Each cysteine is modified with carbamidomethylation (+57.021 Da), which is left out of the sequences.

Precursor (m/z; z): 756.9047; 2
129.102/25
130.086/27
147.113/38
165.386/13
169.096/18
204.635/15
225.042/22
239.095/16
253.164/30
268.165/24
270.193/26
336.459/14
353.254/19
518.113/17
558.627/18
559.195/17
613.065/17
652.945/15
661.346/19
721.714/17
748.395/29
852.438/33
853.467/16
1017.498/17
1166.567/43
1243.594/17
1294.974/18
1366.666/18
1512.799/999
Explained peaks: y(1)-18 = 129.102; y(1)-17 = 130.086; y(1) = 147.113; b(2)-17 = 253.164; b(2) = 270.193; y(6) = 661.346; precursor-17^2 = 748.395; b(7) = 852.438; y(9) = 1017.498; b(10) = 1166.567; y(11) = 1243.594; b(12) = 1366.666; precursor = 1512.799
Peptide call: IRPENEIGQESIK
Posterior probability: 90%
Mods: none | Elemental formula: C64H109N19O23 | Precursor error: +0.3 ppm | Matched intensity: 83% | Cleavages seen: 5 of 12 | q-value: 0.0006 | From protein: Tetratricopeptide repeat protein (SAMN05444388_102435, A0A1M5J9F8) | Residues: 56-68

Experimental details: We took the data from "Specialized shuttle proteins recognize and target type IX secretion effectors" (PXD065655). The sample is from Flavobacterium johnsoniae. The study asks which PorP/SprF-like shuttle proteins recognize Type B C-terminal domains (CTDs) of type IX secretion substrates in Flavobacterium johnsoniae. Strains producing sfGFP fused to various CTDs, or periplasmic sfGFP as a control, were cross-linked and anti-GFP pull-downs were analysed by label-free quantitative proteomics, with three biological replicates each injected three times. Conditions of this sample: strain: CJ1827 (streptomycin-resistant derivative of ATCC 17061); material: cell lysate; medium: Casitone Yeast Extract (CYE); extract: anti-GFP co-immunoprecipitation after DSSO cross-linking. Protease used: trypsin. Recorded on Q Exactive Plus. Fragments with a clear isotope pattern were recalculated as singly charged ions.